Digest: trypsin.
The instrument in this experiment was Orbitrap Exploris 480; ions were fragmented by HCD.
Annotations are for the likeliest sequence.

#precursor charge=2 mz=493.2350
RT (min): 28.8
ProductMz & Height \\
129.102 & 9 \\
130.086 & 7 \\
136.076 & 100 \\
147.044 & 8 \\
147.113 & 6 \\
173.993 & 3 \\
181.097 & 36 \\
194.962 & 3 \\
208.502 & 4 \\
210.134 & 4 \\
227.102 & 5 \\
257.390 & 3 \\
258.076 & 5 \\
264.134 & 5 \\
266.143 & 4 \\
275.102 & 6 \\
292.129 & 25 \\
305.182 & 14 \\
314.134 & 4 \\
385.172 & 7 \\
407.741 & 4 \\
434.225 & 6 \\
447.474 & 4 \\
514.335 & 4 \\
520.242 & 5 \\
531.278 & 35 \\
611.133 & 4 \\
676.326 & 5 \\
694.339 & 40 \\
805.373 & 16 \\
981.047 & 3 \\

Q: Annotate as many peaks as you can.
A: 147.113 y_1 +K, 305.182 y_3 +SA, 434.225 y_4 +E, 531.278 y_5 +P, 266.143 y_5^2+, 694.339 y_6 +Y, 292.129 b_2 +YQ, 129.102 y_1-H2O, 130.086 y_1-NH3, 676.326 y_6-H2O, 805.373 y_7-NH3, 275.102 b_2-NH3, 264.134 a_2, 227.102 internal PE, 314.134 internal PES, 385.172 internal PESA, 136.076 Imm-Y

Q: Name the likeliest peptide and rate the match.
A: YQYPESAK - near certain, 99%

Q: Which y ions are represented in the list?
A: y1, y3, y4, y5 and y6.